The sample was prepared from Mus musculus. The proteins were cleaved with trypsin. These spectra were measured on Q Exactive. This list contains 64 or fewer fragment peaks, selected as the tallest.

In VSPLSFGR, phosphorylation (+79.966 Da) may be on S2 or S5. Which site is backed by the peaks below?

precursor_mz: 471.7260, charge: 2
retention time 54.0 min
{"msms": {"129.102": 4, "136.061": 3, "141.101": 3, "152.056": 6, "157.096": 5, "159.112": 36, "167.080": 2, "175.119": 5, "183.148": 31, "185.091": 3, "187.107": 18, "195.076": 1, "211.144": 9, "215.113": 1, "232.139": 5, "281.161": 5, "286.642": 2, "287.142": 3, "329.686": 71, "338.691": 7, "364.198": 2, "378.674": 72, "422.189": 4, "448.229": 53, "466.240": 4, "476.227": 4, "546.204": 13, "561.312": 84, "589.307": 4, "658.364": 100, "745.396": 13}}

ion(s): b2 at 187.107, y6^2+ at 378.674 and y4 at 546.204 | fits: S5 | does not fit: S2. It is on S5, making the peptide VSPLS[Phospho]FGR.

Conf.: firm
Labelled peaks:
m/z 658.364: y6-H3PO4
m/z 561.312: y5-H3PO4
m/z 378.674: y6^2+
m/z 329.686: y6-H3PO4^2+
m/z 448.229: y4-H3PO4
m/z 159.112: a2
m/z 183.148: int PL-CO
m/z 187.107: b2
m/z 546.204: y4
m/z 745.396: y7-H3PO4
m/z 211.144: int PL
m/z 232.139: y2
m/z 175.119: y1
m/z 157.096: int SP-CO
m/z 281.161: y5-H3PO4^2+
m/z 422.189: y7^2+
m/z 185.091: int SP
m/z 167.080: int SP-H2O
m/z 215.113: y2-NH3